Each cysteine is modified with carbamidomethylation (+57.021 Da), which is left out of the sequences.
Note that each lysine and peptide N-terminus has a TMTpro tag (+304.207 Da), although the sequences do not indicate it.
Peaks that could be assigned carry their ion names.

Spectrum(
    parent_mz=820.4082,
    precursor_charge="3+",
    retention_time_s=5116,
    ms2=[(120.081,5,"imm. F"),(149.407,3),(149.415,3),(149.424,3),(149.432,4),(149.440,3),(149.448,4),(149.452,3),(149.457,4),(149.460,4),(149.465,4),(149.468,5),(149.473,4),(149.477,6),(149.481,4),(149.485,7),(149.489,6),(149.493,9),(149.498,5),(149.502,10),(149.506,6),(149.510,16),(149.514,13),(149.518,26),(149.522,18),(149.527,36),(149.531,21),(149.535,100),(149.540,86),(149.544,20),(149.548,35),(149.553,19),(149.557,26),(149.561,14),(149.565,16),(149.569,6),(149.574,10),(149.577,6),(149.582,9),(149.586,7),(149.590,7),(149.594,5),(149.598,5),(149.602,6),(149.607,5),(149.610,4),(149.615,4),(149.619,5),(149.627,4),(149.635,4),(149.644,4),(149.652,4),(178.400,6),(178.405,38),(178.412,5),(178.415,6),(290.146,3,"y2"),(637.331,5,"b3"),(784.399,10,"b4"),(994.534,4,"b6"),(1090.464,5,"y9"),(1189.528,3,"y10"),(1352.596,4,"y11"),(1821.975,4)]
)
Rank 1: QM[Oxidation]GFPLIYVEAEQVEDDR
Confidence: 0.90
Close rivals: none
Modified residues: oxidation on M2
Theoretical neutral mass: 2458.2011 Da
Precursor error: +0.7 ppm
Share of listed intensity explained: 5%
Bond coverage: 7 of 17
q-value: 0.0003
Taxon: Homo sapiens
Measured neutral mass: 2458.203 Da
Order not shown by the fragments: Q1-G3, P5-L6, E10-D16, D17-R18

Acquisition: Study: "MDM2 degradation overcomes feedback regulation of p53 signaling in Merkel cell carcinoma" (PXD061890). Taxon: Homo sapiens. Proteolytic enzyme: trypsin. Instrument: Orbitrap Fusion Lumos, HCD.